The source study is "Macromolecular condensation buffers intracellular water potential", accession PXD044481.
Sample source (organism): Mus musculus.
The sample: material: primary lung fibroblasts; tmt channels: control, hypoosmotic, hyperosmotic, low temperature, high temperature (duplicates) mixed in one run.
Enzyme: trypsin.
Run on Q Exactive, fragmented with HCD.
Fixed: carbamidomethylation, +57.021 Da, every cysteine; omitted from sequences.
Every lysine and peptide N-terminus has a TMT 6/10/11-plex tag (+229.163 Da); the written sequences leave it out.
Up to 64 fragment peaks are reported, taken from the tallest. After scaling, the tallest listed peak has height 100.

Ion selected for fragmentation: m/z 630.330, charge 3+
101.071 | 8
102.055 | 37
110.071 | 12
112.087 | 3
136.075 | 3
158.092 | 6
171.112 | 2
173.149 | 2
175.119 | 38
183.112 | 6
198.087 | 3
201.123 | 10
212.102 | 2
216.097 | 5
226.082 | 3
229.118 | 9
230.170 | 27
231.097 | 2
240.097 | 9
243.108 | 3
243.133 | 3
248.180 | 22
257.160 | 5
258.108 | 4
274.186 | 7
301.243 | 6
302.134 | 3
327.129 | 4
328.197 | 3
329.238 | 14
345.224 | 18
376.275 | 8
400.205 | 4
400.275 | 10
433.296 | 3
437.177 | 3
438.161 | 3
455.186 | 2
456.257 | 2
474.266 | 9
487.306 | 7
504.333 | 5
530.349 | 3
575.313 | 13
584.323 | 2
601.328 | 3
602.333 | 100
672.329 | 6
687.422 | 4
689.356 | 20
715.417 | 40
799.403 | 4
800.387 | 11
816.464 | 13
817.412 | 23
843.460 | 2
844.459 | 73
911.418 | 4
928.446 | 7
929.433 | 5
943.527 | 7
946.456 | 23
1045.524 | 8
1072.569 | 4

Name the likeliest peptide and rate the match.
  VASDLEVEQNTEAVR (almost certain, 99%)

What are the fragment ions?
101.071: imm(Q), 102.055: imm(E), 112.087: imm(R-NH3), 158.092: y1-NH3, 171.112: internal AV, 175.119: y1, 198.087: internal NT-H2O, 201.123: internal DL-CO, 216.097: internal NT, 229.118: internal DL, 230.170: cleaved tag, 231.097: internal TE, 240.097: internal EQ-H2O, 243.108: internal QN, 243.133: internal LE, 257.160: y2-NH3, 258.108: internal EQ, 274.186: y2, 301.243: a1, 302.134: internal TEA, 328.197: y3-NH3, 329.238: b1, 345.224: y3, 400.205: y7-H2O^2, 400.275: b2, 456.257: y4-H2O, 474.266: y4, 487.306: b3, 575.313: y5, 584.323: b4-H2O, 602.333: b4, 672.329: y6-NH3, 687.422: a5, 689.356: y6, 715.417: b5, 799.403: y7-H2O, 800.387: y7-NH3, 816.464: a6, 817.412: y7, 844.459: b6, 928.446: y8-H2O, 929.433: y8-NH3, 943.527: b7, 946.456: y8, 1045.524: y9, 1072.569: b8

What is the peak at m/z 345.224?
For m/z 345.224, the assignment is y3: the last 3 residues (AVR), charge 1+.

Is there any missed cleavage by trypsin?
Zero.

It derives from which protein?
Anillin (Anln, Q8K298), residues 529 to 543.

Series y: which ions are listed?
y1, y2, y3, y4, y5, y6, y7, y8 and y9.